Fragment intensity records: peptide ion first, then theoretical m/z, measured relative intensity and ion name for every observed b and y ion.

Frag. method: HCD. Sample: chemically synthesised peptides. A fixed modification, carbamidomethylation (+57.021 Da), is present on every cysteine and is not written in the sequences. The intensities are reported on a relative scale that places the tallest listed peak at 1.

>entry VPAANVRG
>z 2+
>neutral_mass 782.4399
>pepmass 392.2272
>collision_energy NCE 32
ProductMz	Int.	annotation
197.128	0.05	b2
232.140	0.01	y2
331.209	0.02	y3
342.693	0.55	y7 2+
445.252	0.09	y4
453.246	0.01	b5
516.289	0.55	y5
587.326	1.00	y6
684.379	0.29	y7
//

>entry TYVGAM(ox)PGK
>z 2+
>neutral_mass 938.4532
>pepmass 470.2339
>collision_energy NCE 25
ProductMz	Int.	annotation
265.118	0.63	b2
301.187	0.10	y3
338.178	0.07	y7 2+
364.187	0.08	b3
419.710	0.04	y8 2+
448.222	0.02	y4
519.260	0.03	y5
576.281	0.54	y6
675.349	1.00	y7
838.413	0.03	y8
//

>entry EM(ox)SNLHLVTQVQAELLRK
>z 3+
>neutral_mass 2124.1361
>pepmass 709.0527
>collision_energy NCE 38
ProductMz	Int.	annotation
147.113	0.16	y1
265.195	0.01	y4 2+
277.085	0.10	b2
303.214	0.09	y2
364.655	0.05	b6 2+
416.298	0.14	y3
421.197	0.06	b7 2+
470.731	0.02	b8 2+
478.160	0.02	b4
529.382	0.28	y4
585.285	0.01	b10 2+
591.244	0.02	b5
658.425	0.39	y5
728.303	0.12	b6
729.462	1.00	y6
767.957	0.02	y13 2+
841.387	0.09	b7
857.520	0.82	y7
925.036	0.02	y16 2+
940.456	0.15	b8
956.589	0.35	y8
1041.503	0.07	b9
1084.647	0.05	y9
1169.562	0.06	b10
1185.695	0.13	y10
1284.763	0.07	y11
1397.848	0.05	y12
//

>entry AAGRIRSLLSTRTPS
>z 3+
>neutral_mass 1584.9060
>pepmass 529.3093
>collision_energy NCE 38
ProductMz	Int.	annotation
106.050	0.11	y1
143.081	0.33	b2
203.103	1.00	y2
313.198	0.44	b6 2+
356.714	0.22	b7 2+
469.798	0.11	b9 2+
513.314	0.22	b10 2+
561.299	0.22	y5
563.838	0.11	b11 2+
615.862	0.22	y11 2+
648.331	0.89	y6
761.415	0.44	y7
961.531	0.11	y9
//